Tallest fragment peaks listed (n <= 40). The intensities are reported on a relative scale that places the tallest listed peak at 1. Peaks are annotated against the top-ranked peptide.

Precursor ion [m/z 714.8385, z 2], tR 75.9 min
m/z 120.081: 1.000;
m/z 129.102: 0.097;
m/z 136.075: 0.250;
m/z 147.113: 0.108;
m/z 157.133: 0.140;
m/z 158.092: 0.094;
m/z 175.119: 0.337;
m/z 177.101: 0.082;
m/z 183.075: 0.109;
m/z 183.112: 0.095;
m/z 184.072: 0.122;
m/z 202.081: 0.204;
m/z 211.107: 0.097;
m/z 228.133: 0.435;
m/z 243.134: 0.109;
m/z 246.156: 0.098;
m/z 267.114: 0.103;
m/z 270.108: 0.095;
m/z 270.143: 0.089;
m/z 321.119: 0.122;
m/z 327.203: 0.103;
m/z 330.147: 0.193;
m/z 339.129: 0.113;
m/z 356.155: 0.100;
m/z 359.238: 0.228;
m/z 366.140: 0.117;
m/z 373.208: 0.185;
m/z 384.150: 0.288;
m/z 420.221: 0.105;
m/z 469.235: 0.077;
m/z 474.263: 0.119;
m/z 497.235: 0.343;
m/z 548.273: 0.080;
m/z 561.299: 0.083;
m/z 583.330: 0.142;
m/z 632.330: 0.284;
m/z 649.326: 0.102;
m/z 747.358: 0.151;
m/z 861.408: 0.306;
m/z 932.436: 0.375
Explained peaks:
y1-17: 158.092
y1: 175.119
b2: 183.075
internal SN-18: 184.072
internal SN: 202.081
internal NL: 228.133
y2: 246.156
b3: 270.108
a4: 356.155
y3: 359.238
b4-18: 366.140
b4: 384.150
a5: 469.235
y4: 474.263
b5: 497.235
y5: 561.299
y6: 632.330
y7: 747.358
y8: 861.408
y9: 932.436
Call: (pyro)-QASNLANDASDIAR (0.99)
Modified residues: cyclisation to pyroglutamate on the N-terminus
Formula: C57H93N19O24
Precursor error: -1.1 ppm
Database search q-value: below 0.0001
Protein match: Methyl-accepting chemotaxis protein (PMI1666, B4EYQ1)
Residues: 328-341
Observed mass: 1427.662 Da

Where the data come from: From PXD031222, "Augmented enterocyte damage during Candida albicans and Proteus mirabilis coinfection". Organisms in this study: Candida albicans and Proteus mirabilis HI4320. Sample details: strain: HI4320; medium: KBM cell culture medium; treatment: none (unconditioned medium); time: 5 h. Proteolysis was carried out with trypsin. The instrument was Q Exactive HF.